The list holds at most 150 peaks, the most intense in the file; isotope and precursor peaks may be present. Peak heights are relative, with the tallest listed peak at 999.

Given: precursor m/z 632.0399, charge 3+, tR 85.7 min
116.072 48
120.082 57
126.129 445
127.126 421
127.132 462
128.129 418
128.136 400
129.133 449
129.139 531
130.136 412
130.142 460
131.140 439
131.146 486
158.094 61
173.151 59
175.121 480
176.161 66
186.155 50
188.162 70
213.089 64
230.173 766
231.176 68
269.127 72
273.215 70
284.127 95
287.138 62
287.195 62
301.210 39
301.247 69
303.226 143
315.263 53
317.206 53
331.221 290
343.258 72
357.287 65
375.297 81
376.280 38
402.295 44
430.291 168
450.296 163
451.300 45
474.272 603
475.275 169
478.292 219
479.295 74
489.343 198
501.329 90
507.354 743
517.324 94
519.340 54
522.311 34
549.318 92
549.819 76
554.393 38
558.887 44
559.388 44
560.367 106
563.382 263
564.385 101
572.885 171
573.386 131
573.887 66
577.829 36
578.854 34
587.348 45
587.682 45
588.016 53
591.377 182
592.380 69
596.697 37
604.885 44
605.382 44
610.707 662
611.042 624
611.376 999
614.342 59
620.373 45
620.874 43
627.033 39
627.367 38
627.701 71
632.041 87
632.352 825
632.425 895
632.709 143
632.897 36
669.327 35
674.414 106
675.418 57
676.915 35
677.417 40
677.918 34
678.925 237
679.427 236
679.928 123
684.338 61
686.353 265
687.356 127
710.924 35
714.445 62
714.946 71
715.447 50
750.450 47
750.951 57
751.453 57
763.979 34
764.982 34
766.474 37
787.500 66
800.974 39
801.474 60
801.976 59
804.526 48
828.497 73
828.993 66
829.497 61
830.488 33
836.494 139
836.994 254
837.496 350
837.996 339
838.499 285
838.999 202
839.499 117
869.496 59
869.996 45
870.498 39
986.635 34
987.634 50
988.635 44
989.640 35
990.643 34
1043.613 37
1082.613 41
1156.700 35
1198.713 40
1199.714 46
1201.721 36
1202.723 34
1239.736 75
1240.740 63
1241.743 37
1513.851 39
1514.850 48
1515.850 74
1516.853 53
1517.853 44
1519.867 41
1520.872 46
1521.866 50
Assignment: [+229.1629]-TFIM[+15.9949]LK[+229.1629]PDAVQ[+0.9840]R, 99%
Chemical formula: C80[13C]8H146N18[15N]2O23S; Calculated mass: 1893.0800 Da; Error: +9.5 ppm; Explained intensity: 56%; Bond coverage: 8 of 11; Protein match: Nucleoside diphosphate kinase (ndk, B8FZD1); Protein positions: 4-15
Assignments: 120.082 (imm(F)) | 126.129 (tag reporter) | 127.126 (tag reporter) | 127.132 (tag reporter) | 128.129 (tag reporter) | 128.136 (tag reporter) | 129.133 (tag reporter) | 129.139 (tag reporter) | 130.136 (tag reporter) | 130.142 (tag reporter) | 131.140 (tag reporter) | 131.146 (tag reporter) | 158.094 (y1-NH3) | 175.121 (y1) | 230.173 (intact tag) | 231.176 (intact tag isotope) | 284.127 (internal PDA) | 287.138 (y2-NH3) | 303.226 (a1) | 331.221 (b1) | 450.296 (a2) | 451.300 (a2 isotope) | 474.272 (y4) | 475.275 (y4 isotope) | 478.292 (b2) | 479.295 (b2 isotope) | 522.311 (y7^2) | 563.382 (a3) | 564.385 (a3 isotope) | 578.854 (y8^2) | 591.377 (b3) | 592.380 (b3 isotope) | 604.885 (b6^2) | 605.382 (b6^2 isotope) | 610.707 (precursor-CH4SO^3) | 611.042 (precursor-CH4SO^3 isotope) | 611.376 (precursor-CH4SO^3 2nd isotope) | 632.041 (precursor^3) | 669.327 (y6-NH3) | 674.414 (b4-CH4SO) | 675.418 (b4-CH4SO isotope) | 686.353 (y6) | 687.356 (y6 isotope) | 710.924 (b8^2) | 715.447 (internal M[+15.9949]LK[+229.1629]P) | 787.500 (b5-CH4SO) | 1043.613 (y7) | 1156.700 (y8) | 1239.736 (y9-CH4SO) | 1240.740 (y9-CH4SO isotope) | 1241.743 (y9-CH4SO 2nd isotope)

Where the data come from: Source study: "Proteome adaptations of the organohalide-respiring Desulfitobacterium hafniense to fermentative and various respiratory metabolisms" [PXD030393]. Sample: Desulfitobacterium hafniense DCB-2. Sample conditions: strain: DCB-2; material: cells; extract: OFF-Gel peptide fraction; fraction: 07. Digestion protease: trypsin. MS2 spectra: HCD, acquired on Orbitrap Fusion Lumos.